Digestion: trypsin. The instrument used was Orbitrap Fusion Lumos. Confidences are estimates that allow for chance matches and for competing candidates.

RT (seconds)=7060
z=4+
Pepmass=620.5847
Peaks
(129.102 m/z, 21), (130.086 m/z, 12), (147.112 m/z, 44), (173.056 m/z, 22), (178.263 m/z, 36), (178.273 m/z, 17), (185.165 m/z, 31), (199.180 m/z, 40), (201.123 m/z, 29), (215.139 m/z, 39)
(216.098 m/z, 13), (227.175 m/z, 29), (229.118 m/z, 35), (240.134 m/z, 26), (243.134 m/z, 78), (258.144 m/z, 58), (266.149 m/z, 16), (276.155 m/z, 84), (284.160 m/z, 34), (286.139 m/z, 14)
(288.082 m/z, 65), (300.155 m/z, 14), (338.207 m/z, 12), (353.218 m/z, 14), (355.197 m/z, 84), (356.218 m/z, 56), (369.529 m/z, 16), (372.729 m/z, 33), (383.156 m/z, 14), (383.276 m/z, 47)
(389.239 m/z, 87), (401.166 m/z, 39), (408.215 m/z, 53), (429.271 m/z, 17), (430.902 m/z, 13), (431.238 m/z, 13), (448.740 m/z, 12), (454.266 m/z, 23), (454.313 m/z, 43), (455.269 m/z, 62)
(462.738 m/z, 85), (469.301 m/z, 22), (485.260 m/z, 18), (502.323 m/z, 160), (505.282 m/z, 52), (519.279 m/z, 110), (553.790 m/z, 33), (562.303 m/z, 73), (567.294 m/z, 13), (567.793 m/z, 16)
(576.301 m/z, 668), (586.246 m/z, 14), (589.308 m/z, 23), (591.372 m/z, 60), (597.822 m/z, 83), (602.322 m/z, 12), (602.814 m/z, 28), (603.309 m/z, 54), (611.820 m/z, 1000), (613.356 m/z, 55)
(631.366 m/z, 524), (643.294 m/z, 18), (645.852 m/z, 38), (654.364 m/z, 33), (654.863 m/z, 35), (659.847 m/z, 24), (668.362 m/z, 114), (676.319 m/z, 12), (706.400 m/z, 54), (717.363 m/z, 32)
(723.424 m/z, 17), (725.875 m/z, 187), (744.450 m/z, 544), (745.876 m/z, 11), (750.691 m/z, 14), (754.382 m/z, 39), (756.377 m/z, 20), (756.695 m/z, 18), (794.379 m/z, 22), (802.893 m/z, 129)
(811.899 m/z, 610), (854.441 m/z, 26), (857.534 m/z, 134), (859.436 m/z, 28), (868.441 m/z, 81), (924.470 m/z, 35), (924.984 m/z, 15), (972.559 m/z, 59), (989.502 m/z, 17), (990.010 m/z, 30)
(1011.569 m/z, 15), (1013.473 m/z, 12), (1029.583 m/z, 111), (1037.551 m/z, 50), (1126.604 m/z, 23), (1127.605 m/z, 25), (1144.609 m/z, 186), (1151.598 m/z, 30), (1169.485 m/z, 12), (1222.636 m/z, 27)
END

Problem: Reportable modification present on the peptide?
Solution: Yes. What should be reported: dioxidation on W7.

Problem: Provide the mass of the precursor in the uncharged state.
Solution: By the relation M = (m/z − 1.00728) × 4, M is 2478.310 Da.

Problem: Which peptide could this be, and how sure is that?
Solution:
* RLIAHDW[+31.9898]LNALDGDLIELLEK (0.90)

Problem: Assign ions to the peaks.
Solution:
129.102  y1-18
130.086  y1-17
147.112  y1
173.056  DG internal
199.180  LI-28 internal
201.123  LD-28 internal
215.139  IE-28 internal
227.175  LI internal
229.118  LD internal
243.134  IE internal
258.144  y2-18
276.155  y2
286.139  LDG internal
288.082  DGD internal
300.155  ALD internal
338.207  LIE-18 internal
356.218  LIE internal
372.729  y6(2+)
383.276  b3
389.239  y3
401.166  LDGD internal
408.215  b10(3+)
429.271  y7(2+)
454.313  b4
462.738  b7(2+)
469.301  LIEL internal
485.260  ELLE internal
502.323  y4
519.279  b8(2+)
567.294  b9-18(2+)
567.793  b9-17(2+)
576.301  b9(2+)
591.372  b5
602.814  b10-18(2+)
603.309  b10-17(2+)
611.820  b10(2+)
613.356  y5-18
631.366  y5
659.847  b11-17(2+)
668.362  b11(2+)
706.400  b6
717.363  b12-17(2+)
725.875  b12(2+)
744.450  y6
745.876  b13-17(2+)
754.382  b13(2+)
802.893  b14-18(2+)
811.899  b14(2+)
857.534  y7
859.436  b15-18(2+)
868.441  b15(2+)
924.470  b7
924.984  b16(2+)
972.559  y8
989.502  b17(2+)
990.010  b17(2+) 13C
1011.569  y9-18
1029.583  y9
1037.551  b8
1126.604  y10-18
1127.605  y10-18 13C
1144.609  y10
1151.598  b9
1222.636  b10

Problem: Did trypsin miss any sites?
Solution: The missed-cleavage count is 1, with no cut after R1.

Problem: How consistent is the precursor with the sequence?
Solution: The m/z calculates to 620.5852, so the error is -0.9 ppm.

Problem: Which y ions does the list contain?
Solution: y1, y2, y3, y4, y5, y6, y7, y8, y9 and y10.

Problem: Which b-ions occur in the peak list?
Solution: b3, b4, b5, b6, b7, b8, b9, b10, b11, b12, b13, b14, b15, b16 and b17.